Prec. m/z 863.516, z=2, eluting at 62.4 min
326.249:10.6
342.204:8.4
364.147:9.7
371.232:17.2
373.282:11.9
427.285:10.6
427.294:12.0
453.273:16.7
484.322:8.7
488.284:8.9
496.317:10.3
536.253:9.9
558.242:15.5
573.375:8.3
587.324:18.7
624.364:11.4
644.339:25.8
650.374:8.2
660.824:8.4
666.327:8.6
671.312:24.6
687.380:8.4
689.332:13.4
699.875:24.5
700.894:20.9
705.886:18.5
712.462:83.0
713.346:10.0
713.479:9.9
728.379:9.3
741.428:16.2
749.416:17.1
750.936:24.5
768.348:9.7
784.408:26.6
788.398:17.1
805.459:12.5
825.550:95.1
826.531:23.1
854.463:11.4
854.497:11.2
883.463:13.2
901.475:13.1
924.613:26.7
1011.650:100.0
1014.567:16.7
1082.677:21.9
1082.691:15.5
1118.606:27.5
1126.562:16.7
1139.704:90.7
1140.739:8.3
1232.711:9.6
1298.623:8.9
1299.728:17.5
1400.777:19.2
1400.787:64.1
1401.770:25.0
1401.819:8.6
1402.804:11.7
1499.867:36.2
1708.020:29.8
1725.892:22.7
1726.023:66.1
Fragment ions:
373.282 → y3 +LLK
712.462 → y6 +PLE
825.550 → y7 +L
924.613 → y8 +V
1011.650 → y9 +S
1082.677 → y10 +A
1139.704 → y11 +G
1299.728 → y12 +C[Carbamidomethyl]
650.374 → y12 2+
1400.777 → y13 +T
700.894 → y13 2+
1499.867 → y14 +V
326.249 → b3 +ILV
427.294 → b4 +T
587.324 → b5 +C[Carbamidomethyl]
644.339 → b6 +G
901.475 → b9 +ASV
1014.567 → b10 +L
484.322 → y4-H2O
741.428 → y14-H2O 2+
784.408 → b8-H2O
883.463 → b9-H2O
854.497 → prec-H2O 2+
1726.023 → prec
371.232 → ASVL internal
453.273 → LPLE internal
1401.770 → y13 iso1
Likeliest peptide: ILVTC[Carbamidomethyl]GASVLPLELLK
Probability correct: 0.99
Competing matches: -
Mods: carbamidomethylation on C5 | Chemical formula: C79H140N18O22S | Backbone bonds with an ion: 10 of 15 | Observed mass: 1725.017 Da | Order not shown by the fragments: P11-E13, L14-K16

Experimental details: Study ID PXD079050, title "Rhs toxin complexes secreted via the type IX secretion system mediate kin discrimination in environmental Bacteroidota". The sample comes from Chryseobacterium nematophagum. Proteolysis was carried out with trypsin. Instrument for these spectra: timsTOF HT.